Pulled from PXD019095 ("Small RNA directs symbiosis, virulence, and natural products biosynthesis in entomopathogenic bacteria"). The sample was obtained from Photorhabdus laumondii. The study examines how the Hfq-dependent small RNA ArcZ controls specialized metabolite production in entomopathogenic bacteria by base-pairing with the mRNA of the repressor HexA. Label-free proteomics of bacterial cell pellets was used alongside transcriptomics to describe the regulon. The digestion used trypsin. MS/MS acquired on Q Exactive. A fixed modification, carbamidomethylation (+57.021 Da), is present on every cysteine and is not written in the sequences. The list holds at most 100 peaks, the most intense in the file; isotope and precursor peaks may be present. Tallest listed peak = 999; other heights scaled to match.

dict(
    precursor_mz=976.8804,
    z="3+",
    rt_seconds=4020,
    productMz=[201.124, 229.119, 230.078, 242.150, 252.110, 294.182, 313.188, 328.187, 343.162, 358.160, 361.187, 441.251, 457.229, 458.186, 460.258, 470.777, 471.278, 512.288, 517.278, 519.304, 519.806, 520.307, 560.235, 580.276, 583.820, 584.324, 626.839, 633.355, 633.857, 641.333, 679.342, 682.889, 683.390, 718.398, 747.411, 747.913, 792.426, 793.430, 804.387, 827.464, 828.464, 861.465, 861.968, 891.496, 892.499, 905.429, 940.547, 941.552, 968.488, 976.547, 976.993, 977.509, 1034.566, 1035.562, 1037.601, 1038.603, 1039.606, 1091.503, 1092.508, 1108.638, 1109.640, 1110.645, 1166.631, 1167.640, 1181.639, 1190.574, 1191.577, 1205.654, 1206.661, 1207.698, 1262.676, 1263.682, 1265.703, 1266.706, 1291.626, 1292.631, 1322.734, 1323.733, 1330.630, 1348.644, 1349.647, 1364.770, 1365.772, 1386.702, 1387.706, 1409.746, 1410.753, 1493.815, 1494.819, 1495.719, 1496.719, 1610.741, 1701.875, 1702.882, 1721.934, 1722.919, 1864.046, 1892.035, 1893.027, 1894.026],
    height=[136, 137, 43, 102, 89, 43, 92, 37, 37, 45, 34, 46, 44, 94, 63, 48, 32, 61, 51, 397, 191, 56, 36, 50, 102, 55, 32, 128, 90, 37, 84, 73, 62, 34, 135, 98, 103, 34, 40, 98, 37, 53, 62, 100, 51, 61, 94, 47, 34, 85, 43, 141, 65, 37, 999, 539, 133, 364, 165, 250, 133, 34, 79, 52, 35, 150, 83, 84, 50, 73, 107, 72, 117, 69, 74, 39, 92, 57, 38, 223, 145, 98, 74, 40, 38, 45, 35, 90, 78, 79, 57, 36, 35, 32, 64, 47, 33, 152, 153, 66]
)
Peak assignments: 201.124 int EV-CO, 229.119 int EV, 242.150 b3+, 313.188 b4+, 328.187 int EVV, 358.160 int EID, 457.229 int EVVE, 460.258 b5+, 470.777 y9++, 471.278 y9++ M+1, 517.278 b6+, 519.304 b11++, 519.806 b11++ M+1, 520.307 b11++ M+2, 580.276 int PPQAGE, 583.820 b12++, 584.324 b12++ M+1, 633.355 b13++, 633.857 b13++ M+1, 682.889 b14++, 683.390 b14++ M+1, 747.411 b15++, 747.913 b15++ M+1, 861.465 b17++, 861.968 b17++ M+1, 940.547 y9+, 941.552 y9+ M+1, 1034.566 b21-H2O++, 1108.638 y11+, 1109.640 y11+ M+1, 1110.645 y11+ M+2, 1166.631 b12+, 1167.640 b12+ M+1, 1207.698 y12+, 1265.703 b13+, 1266.706 b13+ M+1, 1322.734 y13+, 1323.733 y13+ M+1, 1364.770 b14+, 1365.772 b14+ M+1, 1493.815 b15+, 1494.819 b15+ M+1, 1721.934 b17+, 1722.919 b17+ M+1, 1864.046 a19+, 1892.035 b19+, 1893.027 b19+ M+1, 1894.026 b19+ M+2
Top hit: AAVAFGPGRPLEVVEIDVAPPQAGEVLVK
Match confidence: firm, 99%
Modifications: none; Formula: C134H218N34O39; Calculated mass: 2927.6120 Da; Explained intensity: 45%; Backbone bonds with an ion: 14 of 28; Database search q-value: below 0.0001; Source protein: S-(hydroxymethyl)glutathione dehydrogenase (GPY51_23135, A0A6L9JTT7); Position in protein: 5-33; Organism: Photorhabdus laumondii; Measured neutral mass: 2927.619 Da